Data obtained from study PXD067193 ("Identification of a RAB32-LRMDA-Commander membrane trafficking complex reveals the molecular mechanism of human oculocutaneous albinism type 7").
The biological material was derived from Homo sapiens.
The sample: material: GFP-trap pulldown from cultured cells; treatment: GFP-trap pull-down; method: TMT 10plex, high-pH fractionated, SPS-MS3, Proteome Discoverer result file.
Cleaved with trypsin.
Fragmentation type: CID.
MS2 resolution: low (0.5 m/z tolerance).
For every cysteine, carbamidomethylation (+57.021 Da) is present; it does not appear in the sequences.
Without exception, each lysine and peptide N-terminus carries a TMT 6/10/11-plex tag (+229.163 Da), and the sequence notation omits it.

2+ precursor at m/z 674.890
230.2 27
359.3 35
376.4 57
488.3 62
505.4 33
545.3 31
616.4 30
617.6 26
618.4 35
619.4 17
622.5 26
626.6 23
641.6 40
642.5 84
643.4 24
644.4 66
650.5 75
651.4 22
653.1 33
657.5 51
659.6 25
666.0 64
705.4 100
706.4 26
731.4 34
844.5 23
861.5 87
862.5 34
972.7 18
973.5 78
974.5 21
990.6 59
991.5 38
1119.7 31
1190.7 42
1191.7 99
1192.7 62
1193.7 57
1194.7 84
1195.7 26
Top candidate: REESLEK 0.30; alternatively DAVESIEK 0.30
The fragments do not clearly separate these candidates.
Neutral mass: 1347.765 Da
Fragment ions (first sequence): 705.4 = y4 | 973.5 = b6 | 644.4 = b3 | 666.0 = prec-H2O^2 | 376.4 = y1 | 618.4 = y3 | 731.4 = b4 | 505.4 = y2 | 616.4 = a3 | 706.4 = y4+i | 844.5 = b5 | 974.5 = b6+i | 619.4 = y3+i